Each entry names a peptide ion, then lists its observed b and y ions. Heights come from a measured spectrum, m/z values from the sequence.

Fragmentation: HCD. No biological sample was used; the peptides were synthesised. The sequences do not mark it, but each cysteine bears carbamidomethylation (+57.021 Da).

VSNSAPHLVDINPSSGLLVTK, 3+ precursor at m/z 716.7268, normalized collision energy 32
147.113	382	y1
187.108	286	b2
248.160	233	y2
347.229	168	y3
451.271	591	y9^2
460.313	94	y4
508.293	71	y10^2
510.759	151	b10^2
624.323	91	b12^2
630.419	112	y6
693.331	85	b7
804.483	336	y8
806.416	145	b8
845.480	144	y16^2
901.535	999	y9
905.484	111	b9
981.536	96	y19^2
1015.578	175	y10
1020.511	355	b10
1133.595	229	b11
1247.638	250	b12

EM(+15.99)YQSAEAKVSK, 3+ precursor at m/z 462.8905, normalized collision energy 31
147.113	253	y1
231.158	37	y4^2
234.145	402	y2
266.676	412	y5^2
277.085	184	b2
331.198	112	y6^2
333.213	356	y3
366.716	262	y7^2
410.232	999	y8^2
440.149	43	b3
461.308	243	y4
474.261	239	y9^2
532.345	545	y5
555.793	704	y10^2
568.207	34	b4
629.311	64	y11^2
655.239	34	b5
661.388	501	y6
726.276	8	b6
732.425	254	y7
819.457	820	y8
947.516	45	y9

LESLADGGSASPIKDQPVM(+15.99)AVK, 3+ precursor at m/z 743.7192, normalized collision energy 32
147.113	168	y1
243.134	258	b2
246.181	118	y2
317.218	137	y3
330.166	999	b3
443.250	159	b4
464.254	121	y4
514.287	75	b5
516.281	30	y9^2
621.350	149	y11^2
660.375	205	y6
664.866	135	y12^2
700.384	76	y13^2
743.900	265	y14^2
772.411	137	y15^2
788.433	68	y7
800.922	417	y16^2
858.435	497	y17^2
893.954	609	y18^2
901.426	35	b10
903.460	122	y8
950.496	314	y19^2
1031.555	79	y9
1241.692	180	y11
1328.724	79	y12

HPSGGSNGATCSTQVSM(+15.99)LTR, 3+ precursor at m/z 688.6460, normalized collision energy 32
175.119	303	y1
235.119	355	b2
276.167	140	y2
347.649	280	b8^2
383.167	80	b9^2
389.251	117	y3
433.691	103	b10^2
623.318	999	y5
694.290	385	b8
722.387	685	y6
765.327	639	b9
850.445	334	y7
866.375	384	b10
951.493	321	y8
1038.525	323	y9
1198.555	260	y10